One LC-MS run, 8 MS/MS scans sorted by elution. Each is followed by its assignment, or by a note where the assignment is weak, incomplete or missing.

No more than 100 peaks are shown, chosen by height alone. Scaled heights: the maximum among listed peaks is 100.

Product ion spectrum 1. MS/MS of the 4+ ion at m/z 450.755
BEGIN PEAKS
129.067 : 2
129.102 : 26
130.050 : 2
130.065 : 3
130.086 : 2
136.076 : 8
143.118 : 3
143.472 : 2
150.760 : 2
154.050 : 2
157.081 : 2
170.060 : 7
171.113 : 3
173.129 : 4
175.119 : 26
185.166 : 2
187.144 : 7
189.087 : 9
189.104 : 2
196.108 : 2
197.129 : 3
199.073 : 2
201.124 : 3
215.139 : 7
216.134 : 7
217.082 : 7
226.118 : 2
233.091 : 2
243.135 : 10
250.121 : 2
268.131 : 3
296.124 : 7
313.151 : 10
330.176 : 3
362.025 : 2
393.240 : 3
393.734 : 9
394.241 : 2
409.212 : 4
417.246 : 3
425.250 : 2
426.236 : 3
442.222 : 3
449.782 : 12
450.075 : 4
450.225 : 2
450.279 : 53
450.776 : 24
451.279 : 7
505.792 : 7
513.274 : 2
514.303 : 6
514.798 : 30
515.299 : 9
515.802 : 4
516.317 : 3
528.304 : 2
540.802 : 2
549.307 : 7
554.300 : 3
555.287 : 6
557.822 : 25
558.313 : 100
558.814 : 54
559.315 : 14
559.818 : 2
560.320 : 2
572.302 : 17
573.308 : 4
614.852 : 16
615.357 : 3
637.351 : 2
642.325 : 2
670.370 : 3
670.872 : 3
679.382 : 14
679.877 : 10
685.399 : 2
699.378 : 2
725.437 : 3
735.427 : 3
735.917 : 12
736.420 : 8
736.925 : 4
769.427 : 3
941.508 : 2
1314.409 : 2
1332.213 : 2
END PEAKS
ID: NSKIEISELNRVIQ(deam)R
Match confidence: 98%
Molecular formula: C76H134N24O26; Intensity explained: 63%
What each peak is: 175.119 [y1], 417.246 [y3], 516.317 [y4], 393.734 [y6++], 514.798 [y8++], 558.313 [y9++], 614.852 [y10++], 679.382 [y11++], 735.917 [y12++], 330.176 [b3], 572.302 [b5], 685.399 [b6], 769.427 [y6-NH3], 505.792 [y8-H2O++], 549.307 [y9-H2O++], 670.370 [y11-H2O++], 313.151 [b3-NH3], 157.081 [b3-NH3++], 425.250 [b4-H2O], 426.236 [b4-NH3], 554.300 [b5-H2O], 555.287 [b5-NH3], 442.222 [b8-H2O++], 173.129 [IS-CO internal], 189.087 [SE-CO internal], 199.073 [SE-H2O internal], 201.124 [IS internal], 215.139 [IE-CO internal], 216.134 [SK internal], 217.082 [SE internal], 243.135 [IE internal], 515.299 [y8++ M+1], 515.802 [y8++ M+2], 558.814 [y9++ M+1], 559.315 [y9++ M+2], 559.818 [y9++ M+3], 573.308 [b5 M+1], 615.357 [y10++ M+1], 670.872 [y11-H2O++ M+1], 679.877 [y11++ M+1], 736.420 [y12++ M+1], 736.925 [y12++ M+2]

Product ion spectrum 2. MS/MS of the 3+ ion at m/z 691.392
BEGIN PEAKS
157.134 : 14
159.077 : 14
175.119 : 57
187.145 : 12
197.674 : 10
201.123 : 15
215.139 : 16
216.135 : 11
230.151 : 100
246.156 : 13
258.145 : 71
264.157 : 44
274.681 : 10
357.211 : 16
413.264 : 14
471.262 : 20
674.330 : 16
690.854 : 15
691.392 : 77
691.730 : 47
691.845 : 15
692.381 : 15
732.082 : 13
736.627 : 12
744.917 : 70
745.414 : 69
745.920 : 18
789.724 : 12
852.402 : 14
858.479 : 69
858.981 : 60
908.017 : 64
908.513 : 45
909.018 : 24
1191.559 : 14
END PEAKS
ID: (cam)-SLVNLGGSKSISISVARGGGR
Match confidence: 40%
What each peak is: 175.119 [y1], 744.917 [y16++], 858.479 [y18++], 908.017 [y19++], 258.145 [b2], 357.211 [b3], 471.262 [b4], 230.151 [a2], 691.392 [parent+++], 201.123 [SI internal], 216.135 [SK internal], 691.730 [parent+++ M+1], 745.414 [y16++ M+1], 745.920 [y16++ M+2], 858.981 [y18++ M+1], 908.513 [y19++ M+1], 909.018 [y19++ M+2]

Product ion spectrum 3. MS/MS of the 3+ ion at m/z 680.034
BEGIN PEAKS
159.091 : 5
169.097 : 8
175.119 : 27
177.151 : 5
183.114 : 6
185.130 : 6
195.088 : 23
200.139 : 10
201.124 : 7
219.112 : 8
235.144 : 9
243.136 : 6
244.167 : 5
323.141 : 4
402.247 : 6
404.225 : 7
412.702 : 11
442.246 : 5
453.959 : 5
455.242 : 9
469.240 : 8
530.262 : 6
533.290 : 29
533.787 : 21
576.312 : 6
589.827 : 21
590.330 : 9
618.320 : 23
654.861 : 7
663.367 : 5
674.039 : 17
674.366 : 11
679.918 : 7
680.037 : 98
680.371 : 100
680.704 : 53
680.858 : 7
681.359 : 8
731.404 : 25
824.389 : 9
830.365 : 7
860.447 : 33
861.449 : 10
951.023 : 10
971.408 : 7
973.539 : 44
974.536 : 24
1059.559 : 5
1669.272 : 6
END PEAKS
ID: HGDSLK(cam)EIKIEISELNR
Match confidence: 55%
Could also be: HGDSLKE(cam)IKIEISELNR - 10%; HGD(cam)SLKEIKIEISELNR - 10%
The fragments leave the site open.
What each peak is (top candidate): 175.119 [y1], 402.247 [y3], 618.320 [y5], 731.404 [y6], 860.447 [y7], 973.539 [y8], 951.023 [y16++], 195.088 [b2], 824.389 [b7], 412.702 [b7++], 469.240 [b8++], 533.290 [b9++], 589.827 [b10++], 663.367 [y11-H2O++], 674.039 [parent-H2O+++], 680.037 [parent+++], 183.114 [SL-H2O internal], 201.124 [SL internal], 243.136 [EI internal], 533.787 [b9++ M+1], 590.330 [b10++ M+1], 680.371 [parent+++ M+1], 680.704 [parent+++ M+2], 861.449 [y7 M+1], 974.536 [y8 M+1]

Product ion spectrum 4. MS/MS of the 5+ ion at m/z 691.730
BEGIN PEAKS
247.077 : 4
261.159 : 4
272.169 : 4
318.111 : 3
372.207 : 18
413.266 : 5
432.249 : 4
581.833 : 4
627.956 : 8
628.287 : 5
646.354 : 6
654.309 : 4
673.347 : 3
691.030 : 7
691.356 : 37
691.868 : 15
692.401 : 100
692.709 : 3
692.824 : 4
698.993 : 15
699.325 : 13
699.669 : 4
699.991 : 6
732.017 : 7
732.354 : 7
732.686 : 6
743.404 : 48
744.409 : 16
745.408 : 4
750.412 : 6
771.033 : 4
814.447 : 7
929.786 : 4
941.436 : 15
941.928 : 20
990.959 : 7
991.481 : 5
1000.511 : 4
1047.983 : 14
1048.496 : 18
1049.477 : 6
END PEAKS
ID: KNHEEEM(ox)NALRGQVGGDVNVEMDAAPGVDLSR as its M+1 isotope
Match confidence: 85%
Could also be: KNHEEEM(ox)LALRGQTGGDVNVEMDAAPGVDLSR - 5%
Another sequence also explains some of the peaks.
Molecular formula: C140H229N45O53S2; Intensity explained: 44%
What each peak is (top candidate): 646.354 [y6], 743.404 [y7], 372.207 [y7++], 814.447 [y8], 1000.511 [y10], 941.436 [b17++], 627.956 [b17+++], 990.959 [b18++], 1047.983 [b19++], 698.993 [b19+++], 732.017 [b20+++], 247.077 [MD internal], 318.111 [MDA internal], 628.287 [b17+++ M+1], 699.325 [b19+++ M+1], 732.354 [b20+++ M+1], 732.686 [b20+++ M+2], 744.409 [y7 M+1], 745.408 [y7 M+2]

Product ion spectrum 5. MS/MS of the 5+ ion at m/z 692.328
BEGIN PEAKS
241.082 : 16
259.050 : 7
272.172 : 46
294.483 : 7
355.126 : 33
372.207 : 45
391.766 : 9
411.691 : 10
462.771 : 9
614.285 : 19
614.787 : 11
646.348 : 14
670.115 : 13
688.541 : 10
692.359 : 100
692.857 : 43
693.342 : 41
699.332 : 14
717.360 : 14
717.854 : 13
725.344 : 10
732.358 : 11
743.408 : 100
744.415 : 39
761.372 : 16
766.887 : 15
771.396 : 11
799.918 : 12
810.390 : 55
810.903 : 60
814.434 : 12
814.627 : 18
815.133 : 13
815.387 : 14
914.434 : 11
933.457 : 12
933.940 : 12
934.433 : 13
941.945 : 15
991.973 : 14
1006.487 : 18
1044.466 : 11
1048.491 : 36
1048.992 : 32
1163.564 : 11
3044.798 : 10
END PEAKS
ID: KNHEEEM(ox)LALRGQTGGDVNVEMDAAPGVDLSR as its M+3 isotope
Match confidence: 30%
Could also be: KNHEEEM(ox)LALRGQTGGDVN(deam)VEMDAAPGVDLSR as its M+2 isotope - 10%; KN(deam)HEEEM(ox)LALRGQTGGDVNVEMDAAPGVDLSR as its M+2 isotope - 10%; KNHEEEMLALRGQTGGDVNVEM(ox)DAAPGVDLSR as its M+3 isotope - 5%
What each peak is (top candidate): 646.348 [y6], 743.408 [y7], 372.207 [y7++], 814.434 [y8], 1044.466 [y21++], 941.945 [b17++], 1048.491 [b19++], 699.332 [b19+++], 732.358 [b20+++], 744.415 [y7 M+1], 1048.992 [b19++ M+1]

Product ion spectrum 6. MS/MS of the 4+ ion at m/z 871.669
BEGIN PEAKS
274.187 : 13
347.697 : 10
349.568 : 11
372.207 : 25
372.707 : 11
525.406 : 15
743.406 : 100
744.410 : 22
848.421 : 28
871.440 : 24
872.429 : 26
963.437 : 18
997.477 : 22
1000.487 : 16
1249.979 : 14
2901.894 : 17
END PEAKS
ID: KNHEEEMNALRGQVGGEINVEM(ox)DAAPGVDLSR as its M+2 isotope
Match confidence: 35%
Could also be: KNHEEEM(ox)NALRGQVGGEINVEMDAAPGVDLSR as its M+2 isotope - 20%
The fragments leave the site open.
What each peak is (top candidate): 743.406 [y7], 372.207 [y7++], 1000.487 [y10], 372.707 [y7++ M+1], 744.410 [y7 M+1]

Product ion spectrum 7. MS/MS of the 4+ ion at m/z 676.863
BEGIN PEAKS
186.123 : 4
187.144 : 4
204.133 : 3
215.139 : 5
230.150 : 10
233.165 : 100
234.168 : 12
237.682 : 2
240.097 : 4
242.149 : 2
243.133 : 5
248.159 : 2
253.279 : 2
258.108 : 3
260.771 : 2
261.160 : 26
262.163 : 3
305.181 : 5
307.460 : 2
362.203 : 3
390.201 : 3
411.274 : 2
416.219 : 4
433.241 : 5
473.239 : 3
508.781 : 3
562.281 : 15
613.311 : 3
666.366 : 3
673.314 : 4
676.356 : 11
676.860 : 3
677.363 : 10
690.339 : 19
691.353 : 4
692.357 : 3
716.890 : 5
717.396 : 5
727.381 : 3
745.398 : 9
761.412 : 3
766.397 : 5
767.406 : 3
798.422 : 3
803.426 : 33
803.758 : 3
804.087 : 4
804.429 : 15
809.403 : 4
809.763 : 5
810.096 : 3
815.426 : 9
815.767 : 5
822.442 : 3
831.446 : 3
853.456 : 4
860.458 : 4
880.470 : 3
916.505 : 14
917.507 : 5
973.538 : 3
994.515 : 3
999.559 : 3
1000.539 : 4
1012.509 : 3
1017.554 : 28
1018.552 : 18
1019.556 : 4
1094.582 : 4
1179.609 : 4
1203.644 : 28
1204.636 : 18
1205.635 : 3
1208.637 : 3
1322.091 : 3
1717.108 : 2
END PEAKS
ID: FLEQQNK(cam)VLDTKWTLLQEQGTK
Match confidence: 70%
What each peak is: 248.159 [y2], 305.181 [y3], 433.241 [y4], 562.281 [y5], 690.339 [y6], 803.426 [y7], 916.505 [y8], 1017.554 [y9], 1203.644 [y10], 666.366 [y11++], 716.890 [y12++], 880.470 [y15++], 815.426 [y20+++], 261.160 [b2], 390.201 [b3], 473.239 [b7++], 230.150 [y2-H2O], 673.314 [y6-NH3], 1000.539 [y9-NH3], 822.442 [y14-NH3++], 233.165 [a2], 362.203 [a3], 676.860 [parent++++], 187.144 [TL-CO internal], 215.139 [TL internal], 240.097 [EQ-H2O internal], 242.149 [LQ internal], 243.133 [LE internal], 258.108 [EQ internal], 234.168 [a2 M+1], 262.163 [b2 M+1], 717.396 [y12++ M+1], 804.429 [y7 M+1], 815.767 [y20+++ M+1], 917.507 [y8 M+1], 1018.552 [y9 M+1], 1019.556 [y9 M+2]

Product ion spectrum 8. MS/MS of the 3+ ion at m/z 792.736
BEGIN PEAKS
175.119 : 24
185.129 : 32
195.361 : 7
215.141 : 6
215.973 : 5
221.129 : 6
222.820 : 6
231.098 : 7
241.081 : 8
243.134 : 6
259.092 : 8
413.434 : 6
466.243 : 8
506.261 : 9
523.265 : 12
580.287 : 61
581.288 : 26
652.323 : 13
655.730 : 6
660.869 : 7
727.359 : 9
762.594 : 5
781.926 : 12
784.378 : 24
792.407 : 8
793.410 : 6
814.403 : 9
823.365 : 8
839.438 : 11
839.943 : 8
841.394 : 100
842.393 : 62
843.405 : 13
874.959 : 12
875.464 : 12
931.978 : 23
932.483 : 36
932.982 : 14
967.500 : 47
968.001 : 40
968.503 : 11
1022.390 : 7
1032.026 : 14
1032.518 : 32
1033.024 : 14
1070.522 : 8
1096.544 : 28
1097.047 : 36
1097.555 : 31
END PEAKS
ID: ALEEANADLEVK(cam)IRDWYQR
Match confidence: 60%
Could also be: ALEEANADLEVKIRD(cam)WYQR - 10%
The fragments leave the site open.
What each peak is (top candidate): 175.119 [y1], 466.243 [y3], 652.323 [y4], 660.869 [y9++], 781.926 [y11++], 839.438 [y12++], 874.959 [y13++], 931.978 [y14++], 967.500 [y15++], 1032.026 [y16++], 1096.544 [y17++], 185.129 [b2], 839.943 [y12++ M+1], 875.464 [y13++ M+1], 932.483 [y14++ M+1], 932.982 [y14++ M+2], 968.001 [y15++ M+1], 968.503 [y15++ M+2], 1097.047 [y17++ M+1], 1097.555 [y17++ M+2]

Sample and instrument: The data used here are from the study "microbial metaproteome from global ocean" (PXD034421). The sample under study is from Escherichia coli. Recorded for this sample: material: seawater plankton. Protease: trypsin. Spectrometer: Q Exactive.